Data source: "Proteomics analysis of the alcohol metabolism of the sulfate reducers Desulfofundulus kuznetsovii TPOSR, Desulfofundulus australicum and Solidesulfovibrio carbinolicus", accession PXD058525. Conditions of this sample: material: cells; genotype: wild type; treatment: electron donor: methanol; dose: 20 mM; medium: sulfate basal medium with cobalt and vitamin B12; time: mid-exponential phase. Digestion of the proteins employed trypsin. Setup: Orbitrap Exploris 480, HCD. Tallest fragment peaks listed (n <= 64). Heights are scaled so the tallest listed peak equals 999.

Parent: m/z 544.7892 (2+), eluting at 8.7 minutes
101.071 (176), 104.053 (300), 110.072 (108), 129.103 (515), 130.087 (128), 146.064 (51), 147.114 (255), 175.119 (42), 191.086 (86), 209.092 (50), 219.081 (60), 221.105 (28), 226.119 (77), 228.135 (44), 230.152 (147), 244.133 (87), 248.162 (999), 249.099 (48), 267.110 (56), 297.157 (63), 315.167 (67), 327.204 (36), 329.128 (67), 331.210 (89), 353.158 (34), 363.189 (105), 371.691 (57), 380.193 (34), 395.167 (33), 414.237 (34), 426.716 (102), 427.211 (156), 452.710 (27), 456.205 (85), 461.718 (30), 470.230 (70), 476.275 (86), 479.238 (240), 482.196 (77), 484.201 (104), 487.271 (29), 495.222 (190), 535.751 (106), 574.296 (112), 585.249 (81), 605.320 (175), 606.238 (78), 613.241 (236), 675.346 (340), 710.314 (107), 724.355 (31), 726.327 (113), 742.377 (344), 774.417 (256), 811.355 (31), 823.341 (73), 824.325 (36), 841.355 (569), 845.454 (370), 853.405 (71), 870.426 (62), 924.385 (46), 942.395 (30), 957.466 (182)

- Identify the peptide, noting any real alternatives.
  DKAVTGADGVR (0.99)

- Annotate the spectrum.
  y9 (845.454), y7 (675.346), y8 (774.417), y6 (574.296), y3 (331.210), b2 (244.133), b2-H2O (226.119), b3 (315.167), b3-H2O (297.157), y1 (175.119), b4 (414.237), y10++ (487.271)
Probable co-eluting peptide: MSQHEIDTK, charge 2, m/z 544.76; its peaks: y1 (147.114), b2 (219.081), y2 (248.162), y3 (363.189), y4 (476.275), b4 (484.201), y5 (605.320), b5 (613.241), b6 (726.327), y6 (742.377), b7 (841.355), y8 (957.466)